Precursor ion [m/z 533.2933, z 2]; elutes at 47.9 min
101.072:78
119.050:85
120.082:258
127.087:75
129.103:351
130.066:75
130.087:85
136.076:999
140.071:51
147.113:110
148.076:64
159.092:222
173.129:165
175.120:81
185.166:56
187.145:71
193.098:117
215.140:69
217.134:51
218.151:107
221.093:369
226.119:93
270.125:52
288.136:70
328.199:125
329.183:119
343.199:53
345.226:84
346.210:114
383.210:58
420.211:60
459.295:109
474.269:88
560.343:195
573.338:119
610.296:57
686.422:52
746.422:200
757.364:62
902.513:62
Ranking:
1) YGVWTIQAK - 0.99
Modified residues: none
Formula: C51H76N12O13
Calculated monoisotopic mass: 1064.5655 Da
Precursor mass error: +6.2 ppm
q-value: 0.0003
Taxon: Equus caballus
Measured neutral mass: 1064.572 Da
Matched peaks:
101.072:78 <immonium Q>
119.050:85 <n/a>
120.082:258 <n/a>
127.087:75 <n/a>
129.103:351 <y1-18>
130.066:75 <n/a>
130.087:85 <y1-17>
136.076:999 <immonium Y>
140.071:51 <n/a>
147.113:110 <y1>
148.076:64 <n/a>
159.092:222 <immonium W>
173.129:165 <n/a>
175.120:81 <n/a>
185.166:56 <n/a>
187.145:71 <int. TI-28>
193.098:117 <a2>
215.140:69 <int. TI>
217.134:51 <n/a>
218.151:107 <y2>
221.093:369 <b2>
226.119:93 <n/a>
270.125:52 <int. WT-18>
288.136:70 <int. WT>
328.199:125 <y3-18>
329.183:119 <y3-17>
343.199:53 <int. TIQ>
345.226:84 <n/a>
346.210:114 <y3>
383.210:58 <n/a>
420.211:60 <n/a>
459.295:109 <y4>
474.269:88 <n/a>
560.343:195 <y5>
573.338:119 <n/a>
610.296:57 <n/a>
686.422:52 <n/a>
746.422:200 <y6>
757.364:62 <n/a>
902.513:62 <y8>
Probable co-eluting peptide: KAPQVSTPTLVEIGR/3 at m/z 532.65, with 175.120 y1, 345.226 y3, 474.269 y4, 573.338 y5, 686.422 y6

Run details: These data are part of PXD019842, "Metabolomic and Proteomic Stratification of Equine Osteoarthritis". Sample organism: Equus caballus. Synovial fluid from horses with varying osteoarthritis severity was analysed by label-free proteomics, both native and after ProteoMiner depletion. The study aims to find protein markers that stratify osteoarthritis severity. Sample conditions: material: synovial fluid; extract: ProteoMiner depleted. The proteins underwent trypsin digestion. Instrument: Q Exactive.